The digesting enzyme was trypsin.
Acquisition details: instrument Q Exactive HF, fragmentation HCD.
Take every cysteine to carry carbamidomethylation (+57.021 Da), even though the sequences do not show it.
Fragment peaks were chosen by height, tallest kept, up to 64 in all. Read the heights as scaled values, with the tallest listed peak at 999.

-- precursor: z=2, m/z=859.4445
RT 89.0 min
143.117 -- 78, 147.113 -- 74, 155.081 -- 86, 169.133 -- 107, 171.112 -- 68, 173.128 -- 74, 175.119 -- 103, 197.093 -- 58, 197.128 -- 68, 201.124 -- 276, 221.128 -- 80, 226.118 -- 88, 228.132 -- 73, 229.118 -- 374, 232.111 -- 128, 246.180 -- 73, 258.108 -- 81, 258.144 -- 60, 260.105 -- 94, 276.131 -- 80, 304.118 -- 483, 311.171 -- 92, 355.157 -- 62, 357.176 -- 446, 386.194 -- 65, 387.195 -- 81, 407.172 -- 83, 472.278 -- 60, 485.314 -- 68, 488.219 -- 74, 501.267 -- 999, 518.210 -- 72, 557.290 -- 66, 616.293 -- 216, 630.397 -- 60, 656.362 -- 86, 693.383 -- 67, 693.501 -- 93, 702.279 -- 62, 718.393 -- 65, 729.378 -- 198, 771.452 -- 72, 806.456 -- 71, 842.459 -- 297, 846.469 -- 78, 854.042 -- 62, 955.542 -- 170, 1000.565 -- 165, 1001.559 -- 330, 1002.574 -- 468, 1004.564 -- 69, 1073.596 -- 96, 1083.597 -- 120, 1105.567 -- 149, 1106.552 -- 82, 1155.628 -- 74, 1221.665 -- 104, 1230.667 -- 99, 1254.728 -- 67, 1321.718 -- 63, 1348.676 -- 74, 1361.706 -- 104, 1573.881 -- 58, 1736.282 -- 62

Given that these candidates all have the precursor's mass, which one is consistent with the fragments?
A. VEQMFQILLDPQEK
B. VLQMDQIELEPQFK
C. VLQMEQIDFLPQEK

Answer: A

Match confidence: near certain
Ion assignments: 501.267 is y4; 357.176 is b3; 229.118 is b2; 842.459 is y7; 201.124 is a2; 616.293 is y5; 729.378 is y6; 955.542 is y8; 232.111 is int. QM-CO; 1083.597 is y9; 1361.706 is y11; 1230.667 is y10; 260.105 is int. QM; 226.118 is int. PQ; 407.172 is int. QMF; 258.108 is int. EQ; 276.131 is int. FQ; 488.219 is b4; 147.113 is y1; 258.144 is y2-H2O